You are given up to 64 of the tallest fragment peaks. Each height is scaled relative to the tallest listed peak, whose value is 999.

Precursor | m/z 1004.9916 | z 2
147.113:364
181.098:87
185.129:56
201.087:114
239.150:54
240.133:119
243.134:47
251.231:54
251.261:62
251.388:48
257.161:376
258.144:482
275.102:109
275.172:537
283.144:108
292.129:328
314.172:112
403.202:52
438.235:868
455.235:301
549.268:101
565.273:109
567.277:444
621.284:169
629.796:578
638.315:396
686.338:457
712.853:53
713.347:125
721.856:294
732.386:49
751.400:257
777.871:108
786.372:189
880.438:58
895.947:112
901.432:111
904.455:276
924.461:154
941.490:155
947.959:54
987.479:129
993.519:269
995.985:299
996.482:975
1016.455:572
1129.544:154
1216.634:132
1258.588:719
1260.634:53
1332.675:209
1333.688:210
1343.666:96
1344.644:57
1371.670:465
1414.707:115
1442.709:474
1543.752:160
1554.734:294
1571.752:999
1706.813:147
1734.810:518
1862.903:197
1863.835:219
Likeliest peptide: NSPRPWYDLELAEYQK (confidence 0.99)
PTMs: none
Cleavages seen: 12 of 15
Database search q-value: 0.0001
Source protein: Titin (PSYICH_LOCUS13344, A0A9P0D1M7)
Location: 4173-4188
Measured neutral mass: 2007.969 Da
Assigned peaks: 1571.752 = b_13, 996.482 = p-NH3^2, 438.235 = y_3, 1258.588 = b_10, 629.796 = b_10^2, 1016.455 = b_8, 275.172 = y_2, 1734.810 = b_14, 258.144 = y_2-NH3, 1442.709 = b_12, 1371.670 = b_11, 686.338 = b_11^2, 567.277 = y_4, 638.315 = y_5, 257.161 = y_2-H2O, 147.113 = y_1, 292.129 = internal YQ, 455.235 = b_4, 995.985 = p-H2O^2, 721.856 = b_12^2, 1554.734 = y_12, 904.455 = y_14^2, 993.519 = y_8, 751.400 = y_6, 786.372 = b_13^2, 621.284 = y_5-NH3, 1543.752 = a_13, 1129.544 = b_9, 1706.813 = a_14, 713.347 = b_12-NH3^2, 1414.707 = a_12, 201.087 = internal AE, 314.172 = internal ELA, 895.947 = y_14-NH3^2, 901.432 = b_7, 565.273 = b_9^2, 777.871 = y_12^2, 549.268 = y_4-H2O, 1343.666 = a_11, 880.438 = y_7, 185.129 = internal LA, 947.959 = y_15^2, 712.853 = b_12-H2O^2, 243.134 = internal LE

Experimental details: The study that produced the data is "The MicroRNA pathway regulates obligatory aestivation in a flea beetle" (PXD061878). In terms of species, the sample is from Psylliodes chrysocephalus. Sample details: material: whole body, adult females (pool of 4). Enzymatic digestion was performed using trypsin. Instrument: Q Exactive, HCD.